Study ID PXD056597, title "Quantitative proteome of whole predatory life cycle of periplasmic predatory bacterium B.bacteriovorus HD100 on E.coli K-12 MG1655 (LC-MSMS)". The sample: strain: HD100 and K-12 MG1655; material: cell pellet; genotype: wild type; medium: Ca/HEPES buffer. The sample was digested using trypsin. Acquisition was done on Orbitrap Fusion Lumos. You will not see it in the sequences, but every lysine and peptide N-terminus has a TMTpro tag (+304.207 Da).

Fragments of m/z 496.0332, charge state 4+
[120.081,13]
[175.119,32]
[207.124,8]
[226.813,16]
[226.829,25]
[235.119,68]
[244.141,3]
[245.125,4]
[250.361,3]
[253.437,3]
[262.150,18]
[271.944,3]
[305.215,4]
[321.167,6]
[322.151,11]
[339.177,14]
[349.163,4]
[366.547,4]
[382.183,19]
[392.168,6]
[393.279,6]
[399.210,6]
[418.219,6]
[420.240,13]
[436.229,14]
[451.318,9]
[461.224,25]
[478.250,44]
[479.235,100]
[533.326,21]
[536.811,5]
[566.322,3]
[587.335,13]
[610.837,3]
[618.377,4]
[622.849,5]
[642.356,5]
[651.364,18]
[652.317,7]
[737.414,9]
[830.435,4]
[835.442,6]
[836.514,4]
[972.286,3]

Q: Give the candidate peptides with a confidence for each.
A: DLFGATAQRHEK (confidence 99%)

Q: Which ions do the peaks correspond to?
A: 451.318 = y1 | 536.811 = y6 2+ | 587.335 = y7 2+ | 622.849 = y8 2+ | 651.364 = y9 2+ | 420.240 = b1 | 533.326 = b2 | 737.414 = b4 | 642.356 = y9-H2O 2+ | 120.081 = imm(F) | 305.215 = cleaved tag

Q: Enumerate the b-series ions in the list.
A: b1, b2 and b4.

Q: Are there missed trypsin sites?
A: 1, located after R9.

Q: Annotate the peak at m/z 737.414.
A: m/z 737.414 is b4: the first 4 residues (DLFG), charge 1+.